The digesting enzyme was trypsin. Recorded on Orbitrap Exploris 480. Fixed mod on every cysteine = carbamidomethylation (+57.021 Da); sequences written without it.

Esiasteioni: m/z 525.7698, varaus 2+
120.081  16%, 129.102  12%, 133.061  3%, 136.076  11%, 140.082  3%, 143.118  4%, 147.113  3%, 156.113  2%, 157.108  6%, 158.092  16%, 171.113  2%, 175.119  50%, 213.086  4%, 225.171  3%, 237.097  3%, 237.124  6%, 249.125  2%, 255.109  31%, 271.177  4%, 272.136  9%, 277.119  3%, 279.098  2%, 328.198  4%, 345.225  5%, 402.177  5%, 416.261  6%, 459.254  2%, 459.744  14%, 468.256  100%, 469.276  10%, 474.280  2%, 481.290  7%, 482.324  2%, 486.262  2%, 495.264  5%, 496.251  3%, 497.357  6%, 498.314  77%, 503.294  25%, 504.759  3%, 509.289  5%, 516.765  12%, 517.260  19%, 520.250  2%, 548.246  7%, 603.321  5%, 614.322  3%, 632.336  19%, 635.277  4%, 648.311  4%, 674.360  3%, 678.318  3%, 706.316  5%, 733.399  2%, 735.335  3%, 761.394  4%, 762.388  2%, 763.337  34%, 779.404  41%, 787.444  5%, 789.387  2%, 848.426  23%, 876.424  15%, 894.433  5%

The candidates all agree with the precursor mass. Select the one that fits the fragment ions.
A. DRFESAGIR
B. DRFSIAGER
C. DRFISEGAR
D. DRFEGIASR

(A)
b and y ions matched: 13 for A, 6 for B, 6 for C and 9 for D.

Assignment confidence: 99%
Peak labels: 120.081 F immonium | 143.118 int. GI-CO | 157.108 y1-H2O | 158.092 y1-NH3 | 171.113 int. GI | 175.119 y1 | 249.125 int. FE-CO | 255.109 b2-NH3 | 271.177 y2-NH3 | 272.136 b2 | 277.119 int. FE | 328.198 y3-NH3 | 345.225 y3 | 402.177 b3-NH3 | 416.261 y4 | 459.254 y8-H2O²⁺ | 459.744 y8-NH3²⁺ | 468.256 y8²⁺ | 486.262 y5-NH3 | 503.294 y5 | 516.765 p-H2O²⁺ | 517.260 p-NH3²⁺ | 520.250 a4 | 548.246 b4 | 614.322 y6-H2O | 632.336 y6 | 635.277 b5 | 678.318 a6 | 706.316 b6 | 761.394 y7-H2O | 763.337 b7 | 779.404 y7 | 848.426 a8 | 876.424 b8